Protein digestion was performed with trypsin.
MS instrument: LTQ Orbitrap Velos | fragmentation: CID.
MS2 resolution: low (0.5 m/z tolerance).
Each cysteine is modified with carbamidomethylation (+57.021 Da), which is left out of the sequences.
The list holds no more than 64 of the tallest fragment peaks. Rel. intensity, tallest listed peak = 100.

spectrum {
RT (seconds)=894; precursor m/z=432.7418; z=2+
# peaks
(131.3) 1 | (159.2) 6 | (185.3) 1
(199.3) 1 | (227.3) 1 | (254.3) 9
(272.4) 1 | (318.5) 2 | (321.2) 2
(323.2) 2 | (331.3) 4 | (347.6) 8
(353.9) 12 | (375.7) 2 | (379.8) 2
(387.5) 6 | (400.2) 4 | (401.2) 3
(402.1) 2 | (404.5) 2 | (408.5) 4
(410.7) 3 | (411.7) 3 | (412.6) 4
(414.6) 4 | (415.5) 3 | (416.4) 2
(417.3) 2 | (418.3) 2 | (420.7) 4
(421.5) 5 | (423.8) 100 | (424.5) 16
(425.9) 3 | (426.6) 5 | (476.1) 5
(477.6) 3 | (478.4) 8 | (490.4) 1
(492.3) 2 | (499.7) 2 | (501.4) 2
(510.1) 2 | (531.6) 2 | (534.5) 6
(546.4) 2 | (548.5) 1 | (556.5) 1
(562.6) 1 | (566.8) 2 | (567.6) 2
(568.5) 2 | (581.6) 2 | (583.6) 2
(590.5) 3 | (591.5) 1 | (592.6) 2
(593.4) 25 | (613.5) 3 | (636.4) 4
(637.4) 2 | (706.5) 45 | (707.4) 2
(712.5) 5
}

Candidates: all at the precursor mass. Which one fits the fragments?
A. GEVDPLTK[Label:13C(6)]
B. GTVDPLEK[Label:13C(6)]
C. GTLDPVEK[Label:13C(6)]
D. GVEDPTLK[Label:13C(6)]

Answer: C

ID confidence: 98%
Fragment annotation: 423.8 (p-H2O^2); 706.5 (y6); 593.4 (y5); 353.9 (y6^2); 254.3 (b3-H2O); 478.4 (y4); 159.2 (b2); 712.5 (b7); 583.6 (b6); 707.4 (y6+i)